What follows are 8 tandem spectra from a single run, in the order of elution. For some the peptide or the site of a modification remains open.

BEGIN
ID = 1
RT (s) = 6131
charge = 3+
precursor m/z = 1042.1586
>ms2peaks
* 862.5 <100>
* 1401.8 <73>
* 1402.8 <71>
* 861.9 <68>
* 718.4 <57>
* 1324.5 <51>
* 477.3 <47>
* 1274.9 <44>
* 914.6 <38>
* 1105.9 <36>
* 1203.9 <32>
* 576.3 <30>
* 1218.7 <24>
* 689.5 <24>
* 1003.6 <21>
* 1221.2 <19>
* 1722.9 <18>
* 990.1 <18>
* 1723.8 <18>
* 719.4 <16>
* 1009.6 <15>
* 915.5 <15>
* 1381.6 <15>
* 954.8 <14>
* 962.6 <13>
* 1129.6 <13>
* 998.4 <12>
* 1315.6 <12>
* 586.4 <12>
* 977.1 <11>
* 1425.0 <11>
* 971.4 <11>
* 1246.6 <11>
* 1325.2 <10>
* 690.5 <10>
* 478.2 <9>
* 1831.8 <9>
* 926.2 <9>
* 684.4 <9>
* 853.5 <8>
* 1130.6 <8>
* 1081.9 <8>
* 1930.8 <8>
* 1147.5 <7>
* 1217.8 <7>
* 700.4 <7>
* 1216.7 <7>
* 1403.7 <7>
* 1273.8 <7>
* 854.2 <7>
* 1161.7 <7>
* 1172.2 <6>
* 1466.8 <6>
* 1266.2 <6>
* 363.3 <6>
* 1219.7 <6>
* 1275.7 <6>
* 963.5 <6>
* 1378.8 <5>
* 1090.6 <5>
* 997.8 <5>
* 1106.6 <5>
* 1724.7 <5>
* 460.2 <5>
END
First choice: [TMT6plex]-SQSWPVGASSGQPC[Carbamidomethyl]SC[Carbamidomethyl]Q[Deamidated]QC[Carbamidomethyl]LLVNSTR (0.55); alternatively [TMT6plex]-SQSWPVGASSGQ[Deamidated]PC[Carbamidomethyl]SC[Carbamidomethyl]QQC[Carbamidomethyl]LLVNSTR (0.15); alternatively [TMT6plex]-SQSWPVGASSGQPC[Carbamidomethyl]SC[Carbamidomethyl]QQ[Deamidated]C[Carbamidomethyl]LLVNSTR (0.15)
Source protein: E3 ubiquitin-protein ligase DTX1 (DTX1, Q86Y01)
Measured neutral mass: 3123.454 Da
Peaks accounted for (best match): 363.3 -> y3; 460.2 -> y4-NH3; 477.3 -> y4; 478.2 -> y4 isotope; 576.3 -> y5; 689.5 -> y6; 690.5 -> y6 isotope; 700.4 -> b4-H2O; 718.4 -> b4; 719.4 -> b4 isotope; 853.5 -> y14-H2O++; 862.5 -> y14++; 914.6 -> b6; 915.5 -> b6 isotope; 954.8 -> y16++; 962.6 -> y8; 963.5 -> y8 isotope; 971.4 -> b7; 998.4 -> y17++; 1081.9 -> b18++; 1090.6 -> y9; 1105.9 -> y20++; 1129.6 -> b9; 1130.6 -> b9 isotope; 1203.9 -> y22++; 1216.7 -> b10; 1218.7 -> b20++; 1266.2 -> b21-H2O++; 1273.8 -> b11; 1274.9 -> b21++; 1315.6 -> b22-H2O++; 1324.5 -> b22++; 1381.6 -> b23++; 1401.8 -> b12; 1402.8 -> b12 isotope; 1425.0 -> b24++; 1466.8 -> y12

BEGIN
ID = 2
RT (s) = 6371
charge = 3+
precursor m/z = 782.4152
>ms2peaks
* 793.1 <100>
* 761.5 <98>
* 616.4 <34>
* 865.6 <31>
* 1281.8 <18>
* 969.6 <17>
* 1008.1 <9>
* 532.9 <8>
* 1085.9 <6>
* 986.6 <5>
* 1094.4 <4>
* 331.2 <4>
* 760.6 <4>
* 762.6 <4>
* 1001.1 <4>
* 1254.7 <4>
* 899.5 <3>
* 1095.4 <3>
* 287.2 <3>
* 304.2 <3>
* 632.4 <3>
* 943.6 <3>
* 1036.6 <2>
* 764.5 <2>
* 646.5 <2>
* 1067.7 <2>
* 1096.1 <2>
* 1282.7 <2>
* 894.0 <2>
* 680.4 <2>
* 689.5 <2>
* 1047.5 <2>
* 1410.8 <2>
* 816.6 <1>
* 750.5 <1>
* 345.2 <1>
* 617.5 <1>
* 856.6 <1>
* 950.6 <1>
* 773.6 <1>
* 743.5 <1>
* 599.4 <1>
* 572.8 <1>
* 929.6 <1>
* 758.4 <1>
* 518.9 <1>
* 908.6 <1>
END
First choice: [TMT6plex]-DTSLDFRPVVSPAN[Deamidated]GVEGVR (0.98)
Calculated monoisotopic mass: 2344.2226 Da
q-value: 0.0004
Source protein: RING finger protein 214 (RNF214, Q8ND24)
Measured neutral mass: 2344.224 Da
Peaks accounted for: 331.2 -> y3; 532.9 -> b7++; 616.4 -> y6; 617.5 -> y6 isotope; 632.4 -> y13-H2O++; 646.5 -> b4; 761.5 -> b5; 762.6 -> b5 isotope; 793.1 -> y15++; 865.6 -> b14++; 899.5 -> y9; 943.6 -> b16++; 969.6 -> y10-NH3; 986.6 -> y10; 1001.1 -> y19++; 1008.1 -> b17++; 1067.7 -> y11-H2O; 1281.8 -> y13; 1282.7 -> y13 isotope

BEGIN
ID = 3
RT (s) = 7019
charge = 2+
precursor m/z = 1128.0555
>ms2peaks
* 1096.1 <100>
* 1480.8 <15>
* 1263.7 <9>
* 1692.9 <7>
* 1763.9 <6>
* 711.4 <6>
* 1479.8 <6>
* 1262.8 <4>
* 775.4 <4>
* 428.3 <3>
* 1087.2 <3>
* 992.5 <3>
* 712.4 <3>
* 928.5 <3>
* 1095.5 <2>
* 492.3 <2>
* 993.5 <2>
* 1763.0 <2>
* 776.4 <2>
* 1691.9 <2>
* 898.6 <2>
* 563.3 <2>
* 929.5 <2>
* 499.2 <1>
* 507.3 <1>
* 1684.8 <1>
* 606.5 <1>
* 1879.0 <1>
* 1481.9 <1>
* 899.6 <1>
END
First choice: [TMT6plex]-M[Oxidation]DAPDGC[Carbamidomethyl]PPAVYEVMK[TMT6plex] at M+1 (0.90)
Calculated monoisotopic mass: 2253.0885 Da
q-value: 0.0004
Source protein: Tyrosine-protein kinase CSK (CSK, P41240)
Measured neutral mass: 2254.096 Da (M+1 peak)
Peaks accounted for: 492.3 -> b2; 507.3 -> y2; 563.3 -> b3; 606.5 -> y3; 775.4 -> b5; 776.4 -> b5 isotope; 898.6 -> y5; 899.6 -> y5 isotope; 992.5 -> b7; 993.5 -> b7 isotope; 1262.8 -> y9; 1479.8 -> y11; 1691.9 -> y13; 1763.0 -> y14; 1879.0 -> b15

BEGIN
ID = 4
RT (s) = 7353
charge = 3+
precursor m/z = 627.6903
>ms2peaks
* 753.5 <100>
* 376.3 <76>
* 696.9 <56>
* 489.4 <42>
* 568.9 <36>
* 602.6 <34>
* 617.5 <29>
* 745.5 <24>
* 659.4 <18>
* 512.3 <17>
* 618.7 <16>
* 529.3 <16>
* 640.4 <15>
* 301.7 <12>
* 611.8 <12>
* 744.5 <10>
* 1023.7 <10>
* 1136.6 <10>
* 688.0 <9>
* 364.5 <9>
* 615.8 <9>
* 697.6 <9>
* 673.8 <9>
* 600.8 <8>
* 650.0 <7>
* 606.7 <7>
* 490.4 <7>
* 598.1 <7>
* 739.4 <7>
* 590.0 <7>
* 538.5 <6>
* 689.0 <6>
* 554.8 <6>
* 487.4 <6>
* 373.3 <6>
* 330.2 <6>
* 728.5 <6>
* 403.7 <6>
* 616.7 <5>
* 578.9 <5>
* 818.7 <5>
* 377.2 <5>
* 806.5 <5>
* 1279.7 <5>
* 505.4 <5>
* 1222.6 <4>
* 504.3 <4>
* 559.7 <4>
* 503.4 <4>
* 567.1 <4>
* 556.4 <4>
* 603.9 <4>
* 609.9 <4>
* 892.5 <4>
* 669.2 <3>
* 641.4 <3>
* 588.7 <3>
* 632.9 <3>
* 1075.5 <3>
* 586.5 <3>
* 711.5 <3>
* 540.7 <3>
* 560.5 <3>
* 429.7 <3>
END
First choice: EK[TMT6plex]FEEMIQQIK[TMT6plex] (0.99)
Calculated monoisotopic mass: 1880.0483 Da
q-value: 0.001
Source protein: T-complex protein 1 subunit epsilon (CCT5, P48643)
Measured neutral mass: 1880.049 Da
Peaks accounted for: 376.3 -> y1; 377.2 -> y1 isotope; 487.4 -> b2; 489.4 -> y2; 490.4 -> y2 isotope; 512.3 -> b6++; 568.9 -> b7++; 617.5 -> y3; 632.9 -> b8++; 688.0 -> b9-H2O++; 696.9 -> b9++; 728.5 -> y4-NH3; 744.5 -> b10-H2O++; 745.5 -> y4; 753.5 -> b10++; 892.5 -> b5; 1023.7 -> b6; 1136.6 -> b7

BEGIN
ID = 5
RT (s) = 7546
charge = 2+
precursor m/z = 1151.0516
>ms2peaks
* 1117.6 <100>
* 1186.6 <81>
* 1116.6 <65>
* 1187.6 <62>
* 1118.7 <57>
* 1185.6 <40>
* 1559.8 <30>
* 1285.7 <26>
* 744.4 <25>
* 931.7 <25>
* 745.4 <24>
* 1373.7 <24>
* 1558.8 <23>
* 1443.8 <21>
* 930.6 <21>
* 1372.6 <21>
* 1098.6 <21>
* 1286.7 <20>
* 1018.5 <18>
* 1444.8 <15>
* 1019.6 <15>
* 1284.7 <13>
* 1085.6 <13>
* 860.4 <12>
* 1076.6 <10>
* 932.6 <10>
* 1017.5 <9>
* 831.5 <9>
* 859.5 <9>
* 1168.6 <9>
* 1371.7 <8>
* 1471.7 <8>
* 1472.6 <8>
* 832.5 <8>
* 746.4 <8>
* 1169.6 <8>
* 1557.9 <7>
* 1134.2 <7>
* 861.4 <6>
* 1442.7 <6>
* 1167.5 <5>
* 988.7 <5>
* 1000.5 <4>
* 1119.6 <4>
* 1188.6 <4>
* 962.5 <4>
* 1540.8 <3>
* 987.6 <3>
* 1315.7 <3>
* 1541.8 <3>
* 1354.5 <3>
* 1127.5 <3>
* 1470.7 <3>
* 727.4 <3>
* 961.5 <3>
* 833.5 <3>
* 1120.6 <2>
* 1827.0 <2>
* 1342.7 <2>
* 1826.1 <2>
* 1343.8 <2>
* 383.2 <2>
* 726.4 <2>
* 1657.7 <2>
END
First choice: [TMT6plex]-LSQSGEVGEPAGTDPGLDDLD (0.90)
Calculated monoisotopic mass: 2300.0859 Da
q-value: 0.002
Source protein: Fermitin family homolog 3 (FERMT3, Q86UX7)
Measured neutral mass: 2300.089 Da
Peaks accounted for: 726.4 -> y7-H2O; 727.4 -> y7-NH3; 744.4 -> y7; 831.5 -> b6; 859.5 -> y8; 930.6 -> b7; 987.6 -> b8; 1017.5 -> y10; 1098.6 -> b9-H2O; 1116.6 -> b9; 1167.5 -> y12-H2O; 1185.6 -> y12; 1284.7 -> b11; 1371.7 -> y14; 1442.7 -> b13; 1470.7 -> y15; 1540.8 -> b14-NH3; 1541.8 -> b14-NH3 isotope; 1557.9 -> b14

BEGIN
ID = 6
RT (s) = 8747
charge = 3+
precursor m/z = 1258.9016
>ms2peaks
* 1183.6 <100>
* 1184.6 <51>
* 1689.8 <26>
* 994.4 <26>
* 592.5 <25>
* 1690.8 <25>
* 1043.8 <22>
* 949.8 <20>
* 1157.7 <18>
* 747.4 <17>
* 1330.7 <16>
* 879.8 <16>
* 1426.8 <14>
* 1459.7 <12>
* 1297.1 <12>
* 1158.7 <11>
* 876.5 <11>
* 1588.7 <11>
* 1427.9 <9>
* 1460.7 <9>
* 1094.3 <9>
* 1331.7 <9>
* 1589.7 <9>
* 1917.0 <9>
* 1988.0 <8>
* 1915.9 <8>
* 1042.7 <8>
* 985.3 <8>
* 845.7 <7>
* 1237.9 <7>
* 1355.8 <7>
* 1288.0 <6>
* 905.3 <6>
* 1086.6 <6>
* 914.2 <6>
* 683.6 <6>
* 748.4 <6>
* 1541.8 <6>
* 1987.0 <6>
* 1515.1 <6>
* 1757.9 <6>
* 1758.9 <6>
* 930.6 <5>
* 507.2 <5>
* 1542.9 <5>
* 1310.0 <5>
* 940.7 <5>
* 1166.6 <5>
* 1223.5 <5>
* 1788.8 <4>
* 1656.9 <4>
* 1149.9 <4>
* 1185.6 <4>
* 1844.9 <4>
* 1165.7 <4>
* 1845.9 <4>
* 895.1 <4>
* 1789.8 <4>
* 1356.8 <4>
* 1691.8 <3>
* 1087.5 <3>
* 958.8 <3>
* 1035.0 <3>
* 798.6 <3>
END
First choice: [TMT6plex]-LGLGIDEDDPTADDTSAAVTEEM[Oxidation]PPLEGDDD[Dehydrated]TSR (0.20); alternatively [TMT6plex]-LGLGIDEDDPTADDTSAAVTEEM[Oxidation]PPLEGD[Dehydrated]DDTSR (0.20); alternatively [TMT6plex]-LGLGIDEDDPTADDTSAAVTEEM[Oxidation]PPLEGDD[Dehydrated]DTSR (0.20); alternatively [TMT6plex]-LGLGIDEDDPTADDTSAAVTEEM[Oxidation]PPLEGDDDT[Dehydrated]SR (0.15)
Measured neutral mass: 3773.683 Da
Peaks accounted for (best match): 592.5 -> y11++; 683.6 -> b5; 747.4 -> y7; 748.4 -> y7 isotope; 798.6 -> b6; 845.7 -> y15++; 876.5 -> y8; 895.1 -> y16++; 930.6 -> y17++; 949.8 -> b17-H2O++; 958.8 -> b17++; 994.4 -> b18++; 1042.7 -> b8; 1043.8 -> b19++; 1086.6 -> y10; 1087.5 -> y10 isotope; 1094.3 -> b20++; 1157.7 -> b9; 1165.7 -> y11-H2O; 1183.6 -> y11; 1184.6 -> y11 isotope; 1297.1 -> b23++; 1330.7 -> y12; 1331.7 -> y12 isotope; 1355.8 -> b11; 1356.8 -> b11 isotope; 1426.8 -> b12; 1427.9 -> b12 isotope; 1459.7 -> y13; 1460.7 -> y13 isotope; 1541.8 -> b13; 1542.9 -> b13 isotope; 1588.7 -> y14; 1589.7 -> y14 isotope; 1656.9 -> b14; 1689.8 -> y15; 1690.8 -> y15 isotope; 1757.9 -> b15; 1758.9 -> b15 isotope; 1788.8 -> y16; 1789.8 -> y16 isotope; 1844.9 -> b16; 1845.9 -> b16 isotope; 1915.9 -> b17; 1917.0 -> b17 isotope; 1987.0 -> b18; 1988.0 -> b18 isotope

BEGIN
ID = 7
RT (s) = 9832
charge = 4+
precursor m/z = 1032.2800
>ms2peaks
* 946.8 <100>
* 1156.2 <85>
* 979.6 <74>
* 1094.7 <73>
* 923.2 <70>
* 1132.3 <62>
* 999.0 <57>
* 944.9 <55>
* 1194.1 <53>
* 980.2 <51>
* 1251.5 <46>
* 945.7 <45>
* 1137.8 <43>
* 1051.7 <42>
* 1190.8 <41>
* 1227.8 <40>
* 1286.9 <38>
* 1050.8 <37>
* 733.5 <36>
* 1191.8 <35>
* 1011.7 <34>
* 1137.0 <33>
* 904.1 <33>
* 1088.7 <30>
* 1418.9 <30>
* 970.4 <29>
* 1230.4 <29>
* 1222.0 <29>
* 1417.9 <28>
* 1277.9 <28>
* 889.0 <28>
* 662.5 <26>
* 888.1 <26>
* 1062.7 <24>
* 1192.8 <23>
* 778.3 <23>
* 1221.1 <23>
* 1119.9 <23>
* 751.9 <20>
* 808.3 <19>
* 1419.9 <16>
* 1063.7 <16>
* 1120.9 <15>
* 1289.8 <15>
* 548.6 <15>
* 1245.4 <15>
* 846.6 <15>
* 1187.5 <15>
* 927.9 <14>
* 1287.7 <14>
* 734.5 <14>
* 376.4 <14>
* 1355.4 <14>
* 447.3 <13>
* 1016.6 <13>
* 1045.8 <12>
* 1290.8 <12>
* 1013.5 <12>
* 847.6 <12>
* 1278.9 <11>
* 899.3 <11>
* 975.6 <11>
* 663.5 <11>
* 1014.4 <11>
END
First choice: [TMT6plex]-EAGQ[Deamidated]RPVEEFELC[Carbamidomethyl]LPDGDVSIHGAVGASELANTAK[TMT6plex] (0.65); alternatively [TMT6plex]-EAGQRPVEEFELC[Carbamidomethyl]LPDGDVSIHGAVGASELANTAK[TMT6plex] at M+1 (0.20)
Source protein: Citron Rho-interacting kinase (CIT, O14578)
Measured neutral mass: 4125.091 Da
Peaks accounted for (best match): 376.4 -> y1; 447.3 -> y2; 548.6 -> y3; 662.5 -> y4; 663.5 -> y4 isotope; 733.5 -> y5; 734.5 -> y5 isotope; 751.9 -> b11++; 846.6 -> y6; 904.1 -> b22+++; 927.9 -> y17++; 944.9 -> b14++; 946.8 -> b24+++; 975.6 -> y7; 979.6 -> b25+++; 1013.5 -> y19++; 1062.7 -> y8; 1063.7 -> y8 isotope; 1119.9 -> y21++; 1137.0 -> b18++; 1190.8 -> y10; 1191.8 -> y10 isotope; 1221.1 -> b20-H2O++; 1230.4 -> b20++; 1286.9 -> b21++; 1289.8 -> y11; 1290.8 -> y11 isotope; 1355.4 -> b22++; 1417.9 -> y13

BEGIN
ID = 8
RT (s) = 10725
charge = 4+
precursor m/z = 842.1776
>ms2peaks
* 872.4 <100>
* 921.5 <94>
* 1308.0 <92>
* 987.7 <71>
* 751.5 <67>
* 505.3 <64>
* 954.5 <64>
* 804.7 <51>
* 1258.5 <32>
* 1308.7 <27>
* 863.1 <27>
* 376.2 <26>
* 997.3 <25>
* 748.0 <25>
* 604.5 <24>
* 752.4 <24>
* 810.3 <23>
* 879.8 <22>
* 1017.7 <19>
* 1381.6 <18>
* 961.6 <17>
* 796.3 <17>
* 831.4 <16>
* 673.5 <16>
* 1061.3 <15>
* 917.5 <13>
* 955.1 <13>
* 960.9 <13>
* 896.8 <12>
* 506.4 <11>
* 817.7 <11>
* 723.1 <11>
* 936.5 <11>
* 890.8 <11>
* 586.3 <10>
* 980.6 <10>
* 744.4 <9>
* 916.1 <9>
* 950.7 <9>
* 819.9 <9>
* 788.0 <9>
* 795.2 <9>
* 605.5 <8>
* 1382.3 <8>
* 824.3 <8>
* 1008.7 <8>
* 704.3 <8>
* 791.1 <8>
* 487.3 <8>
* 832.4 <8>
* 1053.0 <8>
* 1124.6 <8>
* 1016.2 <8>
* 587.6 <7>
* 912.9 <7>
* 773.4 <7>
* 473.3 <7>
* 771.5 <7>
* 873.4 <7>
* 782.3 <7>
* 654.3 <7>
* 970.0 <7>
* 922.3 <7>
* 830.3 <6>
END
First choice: [TMT6plex]-M[Oxidation]LETC[Carbamidomethyl]GDAENQLALELSQHEVFVEK[TMT6plex] at M+1 (0.95)
Calculated monoisotopic mass: 3363.6732 Da
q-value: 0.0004
Source protein: Rho GTPase-activating protein 17 (ARHGAP17, Q68EM7)
Measured neutral mass: 3364.681 Da (M+1 peak)
Peaks accounted for: 376.2 -> y1; 487.3 -> y2-H2O; 505.3 -> y2; 506.4 -> y2 isotope; 586.3 -> y3-H2O; 604.5 -> y3; 605.5 -> y3 isotope; 723.1 -> y10++; 751.5 -> y4; 752.4 -> y4 isotope; 804.7 -> b12++; 810.3 -> y19+++; 879.8 -> y13++; 896.8 -> b14++; 936.5 -> y14++; 960.9 -> b15++; 1008.7 -> b16-H2O++; 1017.7 -> b16++; 1061.3 -> b17++; 1258.5 -> b20++; 1308.0 -> b21++; 1381.6 -> b22++

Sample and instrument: The material is from Homo sapiens. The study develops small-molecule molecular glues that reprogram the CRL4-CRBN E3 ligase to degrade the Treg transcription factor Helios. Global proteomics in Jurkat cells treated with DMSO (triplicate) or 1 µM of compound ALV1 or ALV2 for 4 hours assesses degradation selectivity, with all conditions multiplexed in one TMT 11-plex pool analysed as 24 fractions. Sample details: run type: fraction series; strain: Jurkat; material: cells; health: T-cell acute lymphoblastic leukemia cell line; time: 4 hours; tmt channels: vehicle (DMSO) x3, ALV1 1 µM, ALV2 1 µM; fraction: 11. The protein sample was treated with trypsin for digestion. The instrument in this experiment was Orbitrap Fusion Lumos; ions were fragmented by CID. Fragment m/z values are accurate only to about 0.5.